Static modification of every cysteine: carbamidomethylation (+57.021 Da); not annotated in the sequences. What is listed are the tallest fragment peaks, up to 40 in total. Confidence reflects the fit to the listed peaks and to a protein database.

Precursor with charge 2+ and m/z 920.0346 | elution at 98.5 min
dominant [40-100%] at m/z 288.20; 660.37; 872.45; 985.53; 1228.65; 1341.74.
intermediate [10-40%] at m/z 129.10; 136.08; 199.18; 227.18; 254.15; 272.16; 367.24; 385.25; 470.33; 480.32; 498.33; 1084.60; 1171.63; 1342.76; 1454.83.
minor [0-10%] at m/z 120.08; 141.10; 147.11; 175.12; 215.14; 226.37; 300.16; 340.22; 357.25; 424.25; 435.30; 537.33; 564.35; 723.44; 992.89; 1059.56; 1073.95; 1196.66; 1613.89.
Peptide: IIGTLLGSVLPDGTVDIR
ID confidence: very high
Explained intensity: 83%
Bonds covered: 11 of 17
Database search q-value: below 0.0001
Source protein: Eukaryotic translation initiation factor 3 subunit F (LOC101255947, A0A3Q7ISL4)
Residues: 44-61
Precursor neutral mass: 1838.055 Da
What each peak is:
1228.65 y(12)
872.45 y(8)
288.20 y(2)
660.37 y(6)
985.53 y(9)
1341.74 y(13)
385.25 b(4)
1171.63 y(11)
480.32 b(5)-H2O
199.18 a(2)
367.24 b(4)-H2O
227.18 b(2)
498.33 b(5)
1084.60 y(10)
272.16 internal IGT
254.15 internal IGT-H2O
470.33 a(5)
1454.83 y(14)
175.12 y(1)
357.25 a(4)
215.14 internal TL

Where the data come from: The sample analysed here came from Solanum lycopersicum. Recorded for this sample: strain: Micro-Tom; material: stamens from 10 mm floral buds. Proteins were proteolysed with trypsin. Which instrument? Q Exactive.